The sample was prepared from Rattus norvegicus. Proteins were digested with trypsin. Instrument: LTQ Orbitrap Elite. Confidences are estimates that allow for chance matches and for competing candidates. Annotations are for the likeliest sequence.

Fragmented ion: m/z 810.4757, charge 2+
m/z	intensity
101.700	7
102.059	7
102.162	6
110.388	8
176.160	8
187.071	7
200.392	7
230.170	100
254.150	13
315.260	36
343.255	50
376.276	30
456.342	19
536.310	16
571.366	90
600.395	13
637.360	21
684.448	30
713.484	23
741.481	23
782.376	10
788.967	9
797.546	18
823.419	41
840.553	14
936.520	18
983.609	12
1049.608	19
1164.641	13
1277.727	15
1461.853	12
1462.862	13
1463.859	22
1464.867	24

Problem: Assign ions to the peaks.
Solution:
mz,ion
376.276,y1 +K[+229.1629]
536.310,y2 +C[+57.0215]
637.360,y3 +T
823.419,y5 +GE
936.520,y6 +L
1049.608,y7 +I
1164.641,y8 +D
1277.727,y9 +L
343.255,b1 +[+229.1629]-I
456.342,b2 +L
571.366,b3 +D
684.448,b4 +I
797.546,b5 +L
983.609,b7 +GE
315.260,a1
187.071,GE internal
230.170,tag ion

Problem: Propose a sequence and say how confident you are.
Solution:
1) [+229.1629]-ILDILGETC[+57.0215]K[+229.1629] (0.99)

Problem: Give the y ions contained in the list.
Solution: y1, y2, y3, y5, y6, y7, y8 and y9.

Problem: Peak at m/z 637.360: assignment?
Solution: The signal at m/z 637.360 is annotated y3: the last 3 residues (TCK), charge 1+.

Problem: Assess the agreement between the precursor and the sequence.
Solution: With a calculated m/z of 810.4758, the error comes to -0.1 ppm.

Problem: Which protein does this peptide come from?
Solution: Scaffold attachment factor B1 (Safb, O88453), residues 216 to 225 (not unique: other genes encoding it, 1).